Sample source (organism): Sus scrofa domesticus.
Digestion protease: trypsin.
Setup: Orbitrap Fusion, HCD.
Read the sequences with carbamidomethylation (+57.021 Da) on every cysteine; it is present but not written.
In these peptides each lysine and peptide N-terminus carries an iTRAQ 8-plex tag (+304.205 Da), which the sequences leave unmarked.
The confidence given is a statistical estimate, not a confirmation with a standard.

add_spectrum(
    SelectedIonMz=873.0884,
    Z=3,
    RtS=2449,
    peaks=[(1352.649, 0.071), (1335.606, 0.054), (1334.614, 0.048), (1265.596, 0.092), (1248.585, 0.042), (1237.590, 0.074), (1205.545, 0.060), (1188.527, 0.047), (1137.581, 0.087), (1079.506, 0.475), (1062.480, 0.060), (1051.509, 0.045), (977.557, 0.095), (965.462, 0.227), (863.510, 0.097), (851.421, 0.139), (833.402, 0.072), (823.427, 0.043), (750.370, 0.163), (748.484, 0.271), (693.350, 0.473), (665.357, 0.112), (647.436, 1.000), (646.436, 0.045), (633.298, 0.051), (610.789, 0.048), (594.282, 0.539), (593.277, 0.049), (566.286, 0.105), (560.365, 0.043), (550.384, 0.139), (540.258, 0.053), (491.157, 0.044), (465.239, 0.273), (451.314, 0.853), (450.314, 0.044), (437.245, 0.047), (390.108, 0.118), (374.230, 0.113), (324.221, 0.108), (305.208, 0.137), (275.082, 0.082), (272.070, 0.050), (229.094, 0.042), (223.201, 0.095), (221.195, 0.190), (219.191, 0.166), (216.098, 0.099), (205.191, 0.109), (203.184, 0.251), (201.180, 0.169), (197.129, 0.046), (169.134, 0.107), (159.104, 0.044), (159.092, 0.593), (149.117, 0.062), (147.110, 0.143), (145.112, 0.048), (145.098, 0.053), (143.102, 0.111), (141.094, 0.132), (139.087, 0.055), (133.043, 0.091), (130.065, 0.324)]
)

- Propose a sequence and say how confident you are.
  CEVGTNNWSQCNDTPVK, 99%

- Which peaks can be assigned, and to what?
  451.314 is y1, 550.384 is y2, 647.436 is y3, 324.221 is y3^2, 748.484 is y4, 863.510 is y5, 977.557 is y6, 1137.581 is y7, 465.239 is b1, 594.282 is b2, 693.350 is b3, 750.370 is b4, 851.421 is b5, 965.462 is b6, 1079.506 is b7, 833.402 is b5-H2O, 1062.480 is b7-NH3, 1334.614 is b9-H2O, 437.245 is a1, 566.286 is a2, 665.357 is a3, 823.427 is a5, 1051.509 is a7, 169.134 is internal-PV-CO, 197.129 is internal-PV, 216.098 is internal-TN, 229.094 is internal-NN, 275.082 is internal-CN, 390.108 is internal-CND, 491.157 is internal-CNDT, 133.043 is C(cam) immonium, 159.092 is W immonium, 1335.606 is b9-H2O isotope

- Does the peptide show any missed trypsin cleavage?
  No site was missed.

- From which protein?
  Myomesin-1 (MYOM1, A0A480KXA1), residues 517 to 533 (not unique: other genes encoding it, 2).